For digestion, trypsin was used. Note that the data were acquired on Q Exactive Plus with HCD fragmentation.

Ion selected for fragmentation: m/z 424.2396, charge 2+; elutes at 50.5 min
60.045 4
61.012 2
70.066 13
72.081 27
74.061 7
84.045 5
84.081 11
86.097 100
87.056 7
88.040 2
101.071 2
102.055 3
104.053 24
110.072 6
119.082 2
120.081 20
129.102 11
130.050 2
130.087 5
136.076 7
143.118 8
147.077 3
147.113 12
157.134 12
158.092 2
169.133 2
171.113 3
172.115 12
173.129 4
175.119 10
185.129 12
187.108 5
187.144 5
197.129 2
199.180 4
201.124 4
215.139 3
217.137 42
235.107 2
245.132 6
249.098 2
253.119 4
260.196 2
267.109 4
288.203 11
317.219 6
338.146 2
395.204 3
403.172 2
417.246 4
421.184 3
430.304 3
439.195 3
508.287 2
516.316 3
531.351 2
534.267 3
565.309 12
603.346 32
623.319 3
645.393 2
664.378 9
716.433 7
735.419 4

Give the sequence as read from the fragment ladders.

A neutral mass of 846.465 Da follows from the precursor at m/z 424.2396 with charge 2+.

y ions, from the C-terminus, starting at water plus a proton (19.018):
y1 175.119: +156.101 = R
y2 288.203: +113.084 = L/I
y3 417.246: +129.043 = E
y4 516.316: +99.070 = V
y5 603.346: +87.030 = S
y6 716.433: +113.087 = L/I
From the last y ion to the whole peptide (MH+): 131.04 = M

Match: MLSVEIR, calculated mass 846.463 Da. The masses do not tell L from I, so that choice is not read from the ladders.

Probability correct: 99%
Ions assigned: Imm-L/I (86.097), a(2) (217.137), y(5) (603.346), Imm-V (72.081), Imm-M (104.053), y(2) (288.203), y(1) (175.119), y(6) (716.433), b(2) (245.132), Imm-E-18 (84.045), int(SV) (187.108), y(3) (417.246), int(LS-28) (173.129), Imm-S (60.045), int(LS) (201.124), y(4) (516.316), Imm-E (102.055), y(1)-17 (158.092)
Likely co-fragmented peptide: EHATLANTLGIK (3+, m/z 423.24): y(1) (147.113), y(2) (260.196), b(2) (267.109), y(3) (317.219), b(3) (338.146), y(4) (430.304), b(4) (439.195), y(5) (531.351), b(6) (623.319), y(6) (645.393)